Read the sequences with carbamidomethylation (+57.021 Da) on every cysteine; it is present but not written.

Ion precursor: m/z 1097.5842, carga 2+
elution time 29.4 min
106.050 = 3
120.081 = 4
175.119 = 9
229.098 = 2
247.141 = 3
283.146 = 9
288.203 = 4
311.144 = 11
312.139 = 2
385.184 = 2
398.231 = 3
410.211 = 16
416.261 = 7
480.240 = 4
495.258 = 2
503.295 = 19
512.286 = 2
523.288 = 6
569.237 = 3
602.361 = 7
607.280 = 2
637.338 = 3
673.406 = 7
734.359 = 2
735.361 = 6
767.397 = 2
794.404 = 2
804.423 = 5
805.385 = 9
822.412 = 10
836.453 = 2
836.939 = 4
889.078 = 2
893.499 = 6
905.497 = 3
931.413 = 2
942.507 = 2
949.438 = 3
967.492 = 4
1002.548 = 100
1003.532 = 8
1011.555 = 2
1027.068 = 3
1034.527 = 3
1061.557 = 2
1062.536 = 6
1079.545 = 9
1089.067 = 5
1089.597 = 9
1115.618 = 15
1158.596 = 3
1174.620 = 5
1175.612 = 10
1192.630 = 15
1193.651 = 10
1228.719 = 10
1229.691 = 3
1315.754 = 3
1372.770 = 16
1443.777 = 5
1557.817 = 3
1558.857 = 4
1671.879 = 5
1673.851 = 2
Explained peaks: 120.081: Imm-F, 175.119: y1, 283.146: a2, 288.203: y2, 311.144: b2, 410.211: b3, 416.261: y3, 503.295: y4, 523.288: b4, 602.361: y5, 637.338: b5, 673.406: y6, 734.359: b6-NH3, 805.385: b7-NH3, 822.412: b7, 836.453: y16 2+, 905.497: y8, 942.507: y18 2+, 949.438: b9-NH3, 1002.548: y9, 1061.557: b10-H2O, 1062.536: b10-NH3, 1079.545: b10, 1089.067: precursor-NH3 2+, 1115.618: y10, 1174.620: b11-H2O, 1175.612: b11-NH3, 1192.630: b11, 1228.719: y11, 1315.754: y12, 1372.770: y13, 1443.777: y14, 1557.817: y15, 1671.879: y16, 1673.851: b16-H2O
Ranking:
1) YFVLNNAGSLIPTMAVSQLR (confidence 99%)
Modified residues: none; Molecular formula: C99H160N26O28S; Calculated mass: 2193.1616 Da; Precursor mass error: -3.5 ppm; Backbone bonds with an ion: 17 of 19; Order not shown by the fragments: Y1-F2, T13-M14

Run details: Protease for the digest: trypsin. The peptide ions were fragmented by CID.